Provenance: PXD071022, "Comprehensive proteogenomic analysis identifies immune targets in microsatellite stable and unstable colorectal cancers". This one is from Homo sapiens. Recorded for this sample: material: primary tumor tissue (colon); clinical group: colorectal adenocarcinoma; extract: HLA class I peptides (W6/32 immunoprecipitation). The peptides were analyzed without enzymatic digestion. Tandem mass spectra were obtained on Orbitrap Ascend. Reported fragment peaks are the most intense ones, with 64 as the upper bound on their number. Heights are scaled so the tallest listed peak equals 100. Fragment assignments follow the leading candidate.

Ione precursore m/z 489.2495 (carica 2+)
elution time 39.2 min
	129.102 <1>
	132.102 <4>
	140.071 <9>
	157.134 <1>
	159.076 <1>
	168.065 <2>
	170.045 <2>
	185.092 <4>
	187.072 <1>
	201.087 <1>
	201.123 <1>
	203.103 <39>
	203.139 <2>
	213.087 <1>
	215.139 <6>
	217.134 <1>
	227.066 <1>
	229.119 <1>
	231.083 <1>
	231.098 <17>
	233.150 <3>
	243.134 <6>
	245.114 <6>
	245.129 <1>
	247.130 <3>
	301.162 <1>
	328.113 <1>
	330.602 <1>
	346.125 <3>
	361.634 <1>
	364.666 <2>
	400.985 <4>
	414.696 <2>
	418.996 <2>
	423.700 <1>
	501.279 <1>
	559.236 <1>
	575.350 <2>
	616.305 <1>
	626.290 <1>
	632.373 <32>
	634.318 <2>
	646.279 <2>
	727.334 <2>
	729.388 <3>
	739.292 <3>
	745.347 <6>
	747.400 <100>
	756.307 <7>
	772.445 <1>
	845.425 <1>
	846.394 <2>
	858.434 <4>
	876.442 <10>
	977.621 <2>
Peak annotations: y7 = 747.400, a2 = 203.103, y6 = 632.373, b2 = 231.098, y8 = 876.442, y2-H2O = 215.139, b7 = 745.347, y8-H2O = 858.434, y1 = 132.102, b3 = 346.125, y2 = 233.150, y7-H2O = 729.388, b6 = 646.279, b8 = 846.394, y5 = 575.350, b7-H2O = 727.334, b8-H2O²⁺ = 414.696, b7-NH3²⁺ = 364.666, b3-H2O = 328.113, internal VT = 201.123, b2-H2O = 213.087, internal GSR = 301.162, b8²⁺ = 423.700
Matches:
#1 TEDGSRVTL	99%
Modifications: none
Molecular formula: C39H68N12O17
Matched intensity: 76%
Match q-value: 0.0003
Organism: Homo sapiens